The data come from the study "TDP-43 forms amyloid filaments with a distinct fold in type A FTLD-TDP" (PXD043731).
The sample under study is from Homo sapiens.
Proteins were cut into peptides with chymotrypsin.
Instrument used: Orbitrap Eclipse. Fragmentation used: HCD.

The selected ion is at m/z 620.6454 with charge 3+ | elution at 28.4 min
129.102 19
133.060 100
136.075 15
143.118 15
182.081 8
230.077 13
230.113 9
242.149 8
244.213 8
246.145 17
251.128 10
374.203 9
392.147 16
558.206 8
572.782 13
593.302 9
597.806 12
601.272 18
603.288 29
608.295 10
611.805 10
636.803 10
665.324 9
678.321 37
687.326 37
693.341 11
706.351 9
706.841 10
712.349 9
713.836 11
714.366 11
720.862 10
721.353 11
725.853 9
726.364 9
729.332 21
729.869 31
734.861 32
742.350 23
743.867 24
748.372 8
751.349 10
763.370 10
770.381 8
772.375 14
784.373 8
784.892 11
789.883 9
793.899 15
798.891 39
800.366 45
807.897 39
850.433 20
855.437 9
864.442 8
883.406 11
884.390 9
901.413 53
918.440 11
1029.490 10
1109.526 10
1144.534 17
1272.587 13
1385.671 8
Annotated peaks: 133.060 is y1 | 230.077 is b2 | 230.113 is int AGT | 242.149 is int IAG | 246.145 is y2 | 374.203 is y4 | 601.272 is b5 | 608.295 is b11^2 | 636.803 is b12^2 | 678.321 is b13-H2O^2 | 687.326 is b13^2 | 729.332 is b6 | 734.861 is b14-H2O^2 | 743.867 is b14^2 | 770.381 is b15-H2O^2 | 772.375 is a7 | 798.891 is b16-H2O^2 | 800.366 is b7 | 807.897 is b16^2 | 855.437 is b17-H2O^2 | 864.442 is b17^2 | 883.406 is b8-H2O | 884.390 is b8-NH3 | 901.413 is b8 | 1029.490 is b9 | 1144.534 is b10 | 1272.587 is b12
Peptide call: NDSQRQATKDAGTIAGLN
Assignment confidence: 0.98
Mods: none; Monoisotopic mass: 1858.9133 Da; Backbone bonds with an ion: 13 of 17; Source protein: Heat shock cognate 71 kDa protein (HSPA8, P11142); Organism: Homo sapiens; Measured neutral mass: 1858.914 Da; Peptide ends: one end was not made by the enzyme; Order taken from the database: N1-D2, S3-R5, A15-G16